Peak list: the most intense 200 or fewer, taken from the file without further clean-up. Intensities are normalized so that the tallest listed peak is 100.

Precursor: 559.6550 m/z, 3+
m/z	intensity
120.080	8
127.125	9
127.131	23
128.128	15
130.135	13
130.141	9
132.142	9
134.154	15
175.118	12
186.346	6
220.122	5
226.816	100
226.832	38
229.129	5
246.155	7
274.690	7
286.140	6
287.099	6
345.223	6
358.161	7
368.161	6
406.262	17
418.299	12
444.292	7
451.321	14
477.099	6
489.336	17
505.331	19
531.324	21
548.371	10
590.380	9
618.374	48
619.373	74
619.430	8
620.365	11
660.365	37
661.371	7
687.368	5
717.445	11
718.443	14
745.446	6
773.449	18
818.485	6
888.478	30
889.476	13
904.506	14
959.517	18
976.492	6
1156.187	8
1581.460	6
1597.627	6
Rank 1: [TMTpro]-TVNVADIESVVAR
Confidence in the match: confident, 99%
Modified residues: a TMTpro tag on the N-terminus; Calculated monoisotopic mass: 1675.9429 Da; Share of listed intensity explained: 54%; Cleavages seen: 12 of 12
What each peak is: 175.118: y1, 246.155: y2, 345.223: y3, 444.292: y4, 531.324: y5, 660.365: y6, 773.449: y7, 888.478: y8, 959.517: y9, 406.262: b1, 505.331: b2, 619.373: b3, 718.443: b4, 904.506: b6, 229.129: y2-17, 286.140: int. VAD, 358.161: int. DIE, 127.125: reporter ion, 127.131: reporter ion, 128.128: reporter ion, 130.135: reporter ion, 130.141: reporter ion, 132.142: reporter ion, 134.154: reporter ion, 661.371: y6 13C, 889.476: y8 13C

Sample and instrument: The proteins were cleaved with trypsin. Measured on Orbitrap Fusion Lumos.